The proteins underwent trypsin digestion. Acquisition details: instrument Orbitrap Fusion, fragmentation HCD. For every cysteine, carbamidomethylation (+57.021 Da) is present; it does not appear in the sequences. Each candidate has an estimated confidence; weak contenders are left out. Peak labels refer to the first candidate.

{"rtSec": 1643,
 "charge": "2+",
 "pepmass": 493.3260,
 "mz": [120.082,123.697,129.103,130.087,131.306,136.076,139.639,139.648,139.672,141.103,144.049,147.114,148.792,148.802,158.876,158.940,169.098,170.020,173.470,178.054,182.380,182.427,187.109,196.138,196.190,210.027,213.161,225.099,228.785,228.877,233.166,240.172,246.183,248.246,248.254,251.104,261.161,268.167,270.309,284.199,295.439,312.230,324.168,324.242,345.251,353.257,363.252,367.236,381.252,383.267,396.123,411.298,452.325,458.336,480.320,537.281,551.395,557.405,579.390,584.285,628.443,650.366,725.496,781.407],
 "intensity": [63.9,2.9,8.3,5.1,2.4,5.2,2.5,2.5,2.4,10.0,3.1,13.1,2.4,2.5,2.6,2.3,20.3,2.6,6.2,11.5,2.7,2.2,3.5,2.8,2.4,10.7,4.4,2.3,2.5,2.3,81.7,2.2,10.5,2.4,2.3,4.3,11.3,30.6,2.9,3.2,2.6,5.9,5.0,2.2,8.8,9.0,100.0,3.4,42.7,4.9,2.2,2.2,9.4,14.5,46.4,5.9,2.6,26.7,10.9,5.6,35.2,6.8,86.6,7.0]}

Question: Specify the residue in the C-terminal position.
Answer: Lysine [K].

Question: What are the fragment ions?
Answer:
y1 +K	147.114
y2 +V	246.183
y3 +V	345.251
y4 +L	458.336
y5 +V	557.405
y6 +A	628.443
y7 +P	725.496
y7++	363.252
b2 +FL	261.161
y1-H2O	129.103
y1-NH3	130.087
a2	233.166
internal PA-CO	141.103
internal PA	169.098
internal VL	213.161
internal PAV	268.167
internal AVL	284.199
internal VLV	312.230
internal LPAV	381.252
internal AVLV	383.267
internal VLVV	411.298
internal PAVLV	480.320
internal PAVLVV	579.390
immonium F	120.082

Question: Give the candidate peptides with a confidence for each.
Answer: FLPAVLVVK (confident)